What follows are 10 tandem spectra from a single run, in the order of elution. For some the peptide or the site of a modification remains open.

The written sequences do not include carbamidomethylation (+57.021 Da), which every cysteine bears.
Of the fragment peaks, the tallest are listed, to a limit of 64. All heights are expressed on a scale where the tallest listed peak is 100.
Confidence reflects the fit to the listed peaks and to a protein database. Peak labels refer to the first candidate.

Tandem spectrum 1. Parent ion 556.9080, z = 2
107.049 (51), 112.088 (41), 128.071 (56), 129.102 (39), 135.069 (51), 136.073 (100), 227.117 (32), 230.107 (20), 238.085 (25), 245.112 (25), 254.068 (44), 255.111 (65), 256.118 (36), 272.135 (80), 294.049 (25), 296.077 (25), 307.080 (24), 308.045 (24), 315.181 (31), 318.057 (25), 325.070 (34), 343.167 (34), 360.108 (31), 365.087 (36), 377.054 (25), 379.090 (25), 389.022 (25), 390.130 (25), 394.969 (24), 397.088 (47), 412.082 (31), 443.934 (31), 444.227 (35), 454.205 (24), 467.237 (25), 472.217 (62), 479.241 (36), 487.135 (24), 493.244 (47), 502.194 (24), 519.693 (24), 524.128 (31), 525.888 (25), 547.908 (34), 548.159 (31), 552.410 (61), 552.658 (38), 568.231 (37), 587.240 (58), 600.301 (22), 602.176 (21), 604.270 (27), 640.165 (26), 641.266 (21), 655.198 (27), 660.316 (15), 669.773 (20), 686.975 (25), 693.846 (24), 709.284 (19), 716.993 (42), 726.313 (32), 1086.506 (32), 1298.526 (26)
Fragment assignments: -
Interpretation: unassigned

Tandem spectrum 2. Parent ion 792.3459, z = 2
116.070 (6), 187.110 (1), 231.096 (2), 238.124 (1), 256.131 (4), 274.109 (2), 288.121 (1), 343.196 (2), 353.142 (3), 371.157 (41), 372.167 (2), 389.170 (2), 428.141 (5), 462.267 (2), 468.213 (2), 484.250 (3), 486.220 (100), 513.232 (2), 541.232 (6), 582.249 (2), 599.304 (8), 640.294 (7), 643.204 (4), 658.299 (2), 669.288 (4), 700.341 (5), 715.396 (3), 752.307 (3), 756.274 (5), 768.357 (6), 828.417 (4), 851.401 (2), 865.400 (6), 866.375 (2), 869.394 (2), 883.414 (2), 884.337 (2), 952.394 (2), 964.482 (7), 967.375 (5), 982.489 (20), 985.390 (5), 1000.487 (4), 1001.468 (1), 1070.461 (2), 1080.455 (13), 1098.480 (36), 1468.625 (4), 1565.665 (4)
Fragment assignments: [(116.070, "y1"), (231.096, "y2"), (288.121, "y3"), (389.170, "y4"), (486.220, "y5"), (599.304, "y6"), (700.341, "y7"), (828.417, "y8"), (187.110, "b2"), (643.204, "b6"), (756.274, "b7"), (884.337, "b8"), (985.390, "b9"), (1098.480, "b10"), (1468.625, "b14"), (371.157, "y4-H2O"), (468.213, "y5-H2O"), (256.131, "b3-H3PO4"), (658.299, "b7-H3PO4"), (967.375, "b9-H2O"), (1000.487, "b10-H3PO4"), (1080.455, "b10-H2O"), (343.196, "int. LQT")]
Interpretation: VSS(+79.97)SSDLQTIPTGDP [possible, 45%]; else VSSS(+79.97)SDLQTIPTGDP [unlikely, 20%]; else VSSSS(+79.97)DLQTIPTGDP [unlikely, 20%]; else VS(+79.97)SSSDLQTIPTGDP [unlikely, 10%]
These differ only in where the modification sits.

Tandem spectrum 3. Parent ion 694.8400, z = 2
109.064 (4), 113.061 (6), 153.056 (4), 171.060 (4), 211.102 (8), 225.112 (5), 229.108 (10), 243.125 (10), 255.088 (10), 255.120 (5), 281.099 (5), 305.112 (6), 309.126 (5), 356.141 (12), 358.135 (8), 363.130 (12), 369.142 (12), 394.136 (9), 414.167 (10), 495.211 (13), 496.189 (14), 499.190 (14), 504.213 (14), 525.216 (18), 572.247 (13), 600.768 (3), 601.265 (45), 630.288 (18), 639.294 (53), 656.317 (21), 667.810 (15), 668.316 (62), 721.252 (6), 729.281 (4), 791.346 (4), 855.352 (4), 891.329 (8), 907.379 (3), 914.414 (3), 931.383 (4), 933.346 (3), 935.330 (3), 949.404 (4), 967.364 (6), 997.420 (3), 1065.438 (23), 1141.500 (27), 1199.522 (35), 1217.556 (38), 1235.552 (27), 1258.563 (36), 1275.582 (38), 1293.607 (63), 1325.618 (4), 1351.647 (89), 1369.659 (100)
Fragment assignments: -
Interpretation: no reliable match

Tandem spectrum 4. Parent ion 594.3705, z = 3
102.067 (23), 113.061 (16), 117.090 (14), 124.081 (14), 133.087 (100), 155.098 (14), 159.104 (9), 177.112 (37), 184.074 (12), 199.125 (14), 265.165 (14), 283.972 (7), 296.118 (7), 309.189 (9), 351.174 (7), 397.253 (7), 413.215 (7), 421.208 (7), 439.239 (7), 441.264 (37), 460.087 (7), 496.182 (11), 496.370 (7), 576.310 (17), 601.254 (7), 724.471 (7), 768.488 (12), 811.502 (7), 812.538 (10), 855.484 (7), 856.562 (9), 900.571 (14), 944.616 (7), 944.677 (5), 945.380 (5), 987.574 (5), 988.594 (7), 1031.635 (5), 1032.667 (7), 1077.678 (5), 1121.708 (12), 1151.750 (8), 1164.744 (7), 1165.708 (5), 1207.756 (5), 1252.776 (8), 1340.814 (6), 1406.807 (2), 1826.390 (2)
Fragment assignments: -
Interpretation: not identified

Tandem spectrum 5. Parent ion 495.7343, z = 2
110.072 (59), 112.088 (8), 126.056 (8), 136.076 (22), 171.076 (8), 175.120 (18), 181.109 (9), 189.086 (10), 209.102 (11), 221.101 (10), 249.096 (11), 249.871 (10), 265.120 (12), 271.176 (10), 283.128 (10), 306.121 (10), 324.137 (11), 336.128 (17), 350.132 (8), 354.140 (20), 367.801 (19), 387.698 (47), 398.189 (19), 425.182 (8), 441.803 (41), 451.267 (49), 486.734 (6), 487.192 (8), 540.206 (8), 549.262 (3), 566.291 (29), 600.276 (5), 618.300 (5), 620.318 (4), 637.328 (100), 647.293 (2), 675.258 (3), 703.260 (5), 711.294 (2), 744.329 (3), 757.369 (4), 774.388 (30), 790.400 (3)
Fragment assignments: [(175.120, "y1"), (451.267, "y3"), (566.291, "y4"), (637.328, "y5"), (774.388, "y6"), (387.698, "y6^2"), (354.140, "b3"), (425.182, "b4"), (540.206, "b5"), (703.260, "b6"), (271.176, "y2-NH3"), (549.262, "y4-NH3"), (757.369, "y6-NH3"), (336.128, "b3-H2O"), (189.086, "a2"), (486.734, "precursor-H2O^2"), (181.109, "int. HA-CO"), (209.102, "int. HA"), (350.132, "int. ADY"), (487.192, "int. HADY"), (110.072, "imm H"), (112.088, "imm R-NH3"), (136.076, "imm Y")]
Interpretation: SEHADYLR [confident, 99%]
Modified residues: none | Formula: C42H63N13O15

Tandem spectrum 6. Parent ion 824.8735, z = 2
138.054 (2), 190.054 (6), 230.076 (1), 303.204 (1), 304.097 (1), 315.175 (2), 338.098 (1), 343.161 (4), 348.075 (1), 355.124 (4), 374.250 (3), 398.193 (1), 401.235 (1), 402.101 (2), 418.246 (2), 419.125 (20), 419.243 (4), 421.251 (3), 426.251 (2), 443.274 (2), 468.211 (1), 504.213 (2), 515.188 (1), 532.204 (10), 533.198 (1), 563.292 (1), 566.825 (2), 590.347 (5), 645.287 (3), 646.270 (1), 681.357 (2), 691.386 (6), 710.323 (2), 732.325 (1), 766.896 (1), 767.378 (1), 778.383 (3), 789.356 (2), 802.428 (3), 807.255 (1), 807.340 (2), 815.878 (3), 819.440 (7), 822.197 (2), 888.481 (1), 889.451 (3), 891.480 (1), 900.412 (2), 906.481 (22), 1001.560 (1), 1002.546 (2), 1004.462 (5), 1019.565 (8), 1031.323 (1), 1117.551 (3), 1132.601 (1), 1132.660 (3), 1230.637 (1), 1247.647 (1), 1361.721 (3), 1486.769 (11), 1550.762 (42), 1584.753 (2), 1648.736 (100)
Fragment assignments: [(374.250, "y3"), (789.356, "y6"), (1004.462, "y8"), (1117.551, "y9"), (1230.637, "y10"), (190.054, "b1"), (304.097, "b2"), (419.125, "b3"), (532.204, "b4"), (645.287, "b5"), (732.325, "b6"), (443.274, "y4-H3PO4"), (590.347, "y5-H3PO4"), (691.386, "y6-H3PO4"), (819.440, "y7-H3PO4"), (900.412, "y7-NH3"), (906.481, "y8-H3PO4"), (1019.565, "y9-H3PO4"), (1132.660, "y10-H3PO4"), (566.825, "y10-H3PO4^2"), (1361.721, "y12-H3PO4"), (681.357, "y12-H3PO4^2"), (355.124, "b3-CH4SO"), (402.101, "b3-NH3"), (468.211, "b4-CH4SO"), (515.188, "b4-NH3"), (504.213, "a4"), (815.878, "precursor-H2O^2"), (1648.736, "precursor"), (343.161, "int. NDL")]
Interpretation: (+42.01)-M(+15.99)NDLLSQTFS(+79.97)ARK [confident, 98%]
Modified residues: acetylation on the N-terminus, oxidation on M1 and phosphorylation on S10 | Formula: C66H110N19O26PS

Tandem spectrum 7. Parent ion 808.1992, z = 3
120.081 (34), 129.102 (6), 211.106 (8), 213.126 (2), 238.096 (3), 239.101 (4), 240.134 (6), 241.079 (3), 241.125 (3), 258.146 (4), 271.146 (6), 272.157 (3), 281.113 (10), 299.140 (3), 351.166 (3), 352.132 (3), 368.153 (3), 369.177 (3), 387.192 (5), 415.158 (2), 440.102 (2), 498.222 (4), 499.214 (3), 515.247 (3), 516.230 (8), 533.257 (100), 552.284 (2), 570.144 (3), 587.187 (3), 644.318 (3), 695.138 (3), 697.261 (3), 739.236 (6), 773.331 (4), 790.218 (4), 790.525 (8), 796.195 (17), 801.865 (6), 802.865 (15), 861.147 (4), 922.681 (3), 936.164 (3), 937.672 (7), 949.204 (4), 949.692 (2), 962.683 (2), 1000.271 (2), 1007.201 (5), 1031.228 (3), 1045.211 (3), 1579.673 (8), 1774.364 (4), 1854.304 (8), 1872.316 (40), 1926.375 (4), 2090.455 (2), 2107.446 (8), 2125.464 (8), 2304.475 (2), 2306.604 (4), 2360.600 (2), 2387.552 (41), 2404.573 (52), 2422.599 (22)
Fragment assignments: -
Interpretation: no reliable match

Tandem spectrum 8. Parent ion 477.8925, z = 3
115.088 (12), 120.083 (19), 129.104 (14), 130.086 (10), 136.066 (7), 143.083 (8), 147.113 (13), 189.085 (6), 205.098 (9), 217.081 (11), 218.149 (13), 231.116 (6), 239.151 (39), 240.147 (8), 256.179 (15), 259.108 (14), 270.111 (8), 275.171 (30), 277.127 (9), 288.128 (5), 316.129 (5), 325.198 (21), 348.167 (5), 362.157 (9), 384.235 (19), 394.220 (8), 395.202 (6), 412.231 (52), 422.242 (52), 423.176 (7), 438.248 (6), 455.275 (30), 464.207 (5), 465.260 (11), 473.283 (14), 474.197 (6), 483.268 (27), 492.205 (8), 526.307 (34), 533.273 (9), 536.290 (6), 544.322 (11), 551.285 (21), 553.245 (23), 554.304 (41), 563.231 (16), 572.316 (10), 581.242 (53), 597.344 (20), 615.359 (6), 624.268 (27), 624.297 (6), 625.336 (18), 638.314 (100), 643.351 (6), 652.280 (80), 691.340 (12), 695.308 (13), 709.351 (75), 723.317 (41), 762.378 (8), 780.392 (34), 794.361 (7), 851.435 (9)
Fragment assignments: [(147.113, "y1"), (218.149, "y2"), (275.171, "y3"), (422.242, "y4"), (551.285, "y5"), (638.314, "y6"), (709.351, "y7"), (780.392, "y8"), (851.435, "y9"), (256.179, "b2"), (423.176, "b3"), (581.242, "b5"), (652.280, "b6"), (723.317, "b7"), (362.157, "b7^2"), (794.361, "b8"), (129.104, "y1-H2O"), (130.086, "y1-NH3"), (533.273, "y5-H2O"), (691.340, "y7-H2O"), (762.378, "y8-H2O"), (239.151, "b2-NH3"), (325.198, "b3-H3PO4"), (412.231, "b4-H3PO4"), (492.205, "b4-H2O"), (483.268, "b5-H3PO4"), (563.231, "b5-H2O"), (554.304, "b6-H3PO4"), (625.336, "b7-H3PO4"), (553.245, "a5"), (115.088, "int. AA-CO"), (143.083, "int. AA"), (189.085, "int. SE-CO"), (205.098, "int. FG"), (217.081, "int. SE"), (120.083, "imm F")]
Interpretation: VRS(+79.97)SAAAASEFGAK [probable, 95%]
Modified residues: phosphorylation on S3 | Formula: C57H95N18O23P

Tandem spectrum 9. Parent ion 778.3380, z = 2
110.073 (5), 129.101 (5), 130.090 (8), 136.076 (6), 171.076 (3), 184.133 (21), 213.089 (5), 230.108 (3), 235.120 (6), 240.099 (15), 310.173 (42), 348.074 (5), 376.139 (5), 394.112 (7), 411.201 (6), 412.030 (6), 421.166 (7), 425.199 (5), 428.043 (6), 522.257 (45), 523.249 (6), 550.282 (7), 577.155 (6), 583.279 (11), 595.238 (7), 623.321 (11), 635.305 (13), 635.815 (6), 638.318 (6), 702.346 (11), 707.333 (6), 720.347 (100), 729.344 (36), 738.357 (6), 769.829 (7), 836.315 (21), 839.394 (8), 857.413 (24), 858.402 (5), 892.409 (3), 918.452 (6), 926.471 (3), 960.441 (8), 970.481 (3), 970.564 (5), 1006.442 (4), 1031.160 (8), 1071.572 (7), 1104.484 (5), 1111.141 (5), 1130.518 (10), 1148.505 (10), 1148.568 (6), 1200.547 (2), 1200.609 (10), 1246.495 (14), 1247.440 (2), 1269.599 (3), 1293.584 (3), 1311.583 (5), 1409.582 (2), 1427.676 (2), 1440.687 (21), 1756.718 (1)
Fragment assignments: [(310.173, "y2"), (425.199, "y3"), (522.257, "y4"), (720.347, "y6"), (857.413, "y7"), (970.481, "y8"), (836.315, "b7"), (1246.495, "b11"), (1409.582, "b12"), (129.101, "y1-H2O"), (702.346, "y6-H2O"), (839.394, "y7-H2O"), (1269.599, "y11-H3PO4"), (635.305, "y11-H3PO4^2"), (171.076, "b2-H2O"), (1148.505, "b11-H3PO4"), (1311.583, "b12-H3PO4"), (729.344, "precursor-H3PO4^2"), (769.829, "precursor-NH3^2"), (235.120, "int. HP"), (110.073, "imm H"), (136.076, "imm Y")]
Interpretation: STSET(+79.97)IHPTPDYK [probable, 85%]; else STS(+79.97)ETIHPTPDYK [unlikely, 10%]
These differ only in where the modification sits.
Modified residues: phosphorylation on T5 | Formula: C64H99N16O27P

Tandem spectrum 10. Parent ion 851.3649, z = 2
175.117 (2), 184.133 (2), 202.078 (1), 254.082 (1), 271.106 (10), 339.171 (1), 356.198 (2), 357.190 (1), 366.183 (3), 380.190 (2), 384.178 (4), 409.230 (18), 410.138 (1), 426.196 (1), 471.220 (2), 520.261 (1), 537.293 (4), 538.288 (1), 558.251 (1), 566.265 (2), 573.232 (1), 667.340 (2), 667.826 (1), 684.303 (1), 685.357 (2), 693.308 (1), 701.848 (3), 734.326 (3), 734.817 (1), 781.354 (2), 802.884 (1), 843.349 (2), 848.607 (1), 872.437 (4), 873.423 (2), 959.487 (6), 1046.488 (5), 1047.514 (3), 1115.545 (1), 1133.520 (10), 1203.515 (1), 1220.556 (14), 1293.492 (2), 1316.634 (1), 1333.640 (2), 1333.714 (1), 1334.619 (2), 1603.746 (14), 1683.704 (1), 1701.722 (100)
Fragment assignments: [(175.117, "y1"), (409.230, "y3"), (537.293, "y4"), (872.437, "y7"), (959.487, "y8"), (1046.488, "y9"), (1133.520, "y10"), (1220.556, "y11"), (1333.640, "y12"), (667.340, "y12^2"), (202.078, "b2"), (1293.492, "b12"), (520.261, "y4-NH3"), (1203.515, "y11-NH3"), (1316.634, "y12-NH3"), (701.848, "y13-H3PO4^2"), (271.106, "b3-H3PO4"), (384.178, "b4-H3PO4"), (471.220, "b5-H3PO4"), (558.251, "b6-H3PO4"), (1701.722, "precursor")]
Interpretation: SNS(+79.97)LSSSSSTFQPHR [possible, 55%]; else S(+79.97)NSLSSSSSTFQPHR [possible, 40%]
These differ only in where the modification sits.

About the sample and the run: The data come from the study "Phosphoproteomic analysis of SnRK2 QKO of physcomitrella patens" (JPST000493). Experimental condition: organism: Physcomitrella patens. The proteins underwent trypsin digestion. The instrument used was TripleTOF 5600.